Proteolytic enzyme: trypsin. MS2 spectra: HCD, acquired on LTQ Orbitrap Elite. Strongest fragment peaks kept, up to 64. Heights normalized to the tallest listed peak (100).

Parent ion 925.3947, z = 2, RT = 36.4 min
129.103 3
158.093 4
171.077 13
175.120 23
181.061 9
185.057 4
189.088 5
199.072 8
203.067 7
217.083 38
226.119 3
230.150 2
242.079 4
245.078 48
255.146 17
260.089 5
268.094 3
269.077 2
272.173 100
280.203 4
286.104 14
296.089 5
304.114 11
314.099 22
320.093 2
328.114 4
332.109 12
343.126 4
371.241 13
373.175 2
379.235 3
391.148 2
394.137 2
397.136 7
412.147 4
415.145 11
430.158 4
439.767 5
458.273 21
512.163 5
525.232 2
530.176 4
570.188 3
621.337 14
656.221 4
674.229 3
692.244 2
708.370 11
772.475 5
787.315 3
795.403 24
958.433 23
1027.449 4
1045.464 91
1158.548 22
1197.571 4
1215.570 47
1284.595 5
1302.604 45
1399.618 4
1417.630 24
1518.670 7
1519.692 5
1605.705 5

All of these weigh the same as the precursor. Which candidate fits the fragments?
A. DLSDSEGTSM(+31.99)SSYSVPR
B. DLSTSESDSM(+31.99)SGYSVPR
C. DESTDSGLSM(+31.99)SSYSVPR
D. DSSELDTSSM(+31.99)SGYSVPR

C fits best.

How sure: 90%
Fragment annotation:
| m/z | ion |
|---|---|
| 158.093 | y1-NH3 |
| 171.077 | internal ST-H2O |
| 175.120 | y1 |
| 185.057 | internal DS-H2O |
| 189.088 | internal ST |
| 203.067 | internal DS |
| 217.083 | a2 |
| 242.079 | internal DSG-H2O |
| 245.078 | b2 |
| 255.146 | y2-NH3 |
| 260.089 | internal DSG |
| 272.173 | y2 |
| 304.114 | a3 |
| 314.099 | b3-H2O |
| 332.109 | b3 |
| 371.241 | y3 |
| 373.175 | internal DSGL |
| 391.148 | internal STDS |
| 415.145 | b4-H2O |
| 458.273 | y4 |
| 530.176 | b5-H2O |
| 621.337 | y5 |
| 674.229 | b7-H2O |
| 692.244 | b7 |
| 708.370 | y6 |
| 787.315 | b8-H2O |
| 795.403 | y7 |
| 958.433 | y8 |
| 1027.449 | y9-H2O |
| 1045.464 | y9 |
| 1158.548 | y10 |
| 1197.571 | y11-H2O |
| 1215.570 | y11 |
| 1284.595 | y12-H2O |
| 1302.604 | y12 |
| 1399.618 | y13-H2O |
| 1417.630 | y13 |
| 1518.670 | y14 |
| 1605.705 | y15 |